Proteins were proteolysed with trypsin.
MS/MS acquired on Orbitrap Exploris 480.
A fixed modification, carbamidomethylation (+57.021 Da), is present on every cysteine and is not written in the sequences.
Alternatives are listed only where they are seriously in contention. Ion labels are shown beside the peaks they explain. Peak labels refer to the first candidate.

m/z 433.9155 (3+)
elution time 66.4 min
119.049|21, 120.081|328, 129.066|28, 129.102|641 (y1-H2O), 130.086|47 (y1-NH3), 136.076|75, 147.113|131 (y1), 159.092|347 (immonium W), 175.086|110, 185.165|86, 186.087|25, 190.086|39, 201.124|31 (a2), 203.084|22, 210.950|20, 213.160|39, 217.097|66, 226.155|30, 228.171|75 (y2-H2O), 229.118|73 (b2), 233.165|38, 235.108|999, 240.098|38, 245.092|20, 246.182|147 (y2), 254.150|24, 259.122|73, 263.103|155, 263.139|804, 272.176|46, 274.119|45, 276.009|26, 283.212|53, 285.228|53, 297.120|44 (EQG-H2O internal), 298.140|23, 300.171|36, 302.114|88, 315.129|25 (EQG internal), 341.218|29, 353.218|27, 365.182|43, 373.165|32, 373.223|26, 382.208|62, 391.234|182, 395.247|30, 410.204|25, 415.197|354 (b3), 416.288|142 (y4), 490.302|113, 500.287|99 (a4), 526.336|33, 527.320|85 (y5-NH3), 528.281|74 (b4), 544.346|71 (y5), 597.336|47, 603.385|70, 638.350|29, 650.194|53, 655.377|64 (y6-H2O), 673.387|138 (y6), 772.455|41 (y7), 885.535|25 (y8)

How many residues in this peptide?
11 amino acid residues.

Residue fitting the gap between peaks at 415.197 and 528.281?
The spacing comes out at 113.084. That corresponds to leucine or isoleucine (L/I), residue mass 113.084.

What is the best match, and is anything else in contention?
IDWLVEQGIVK, confident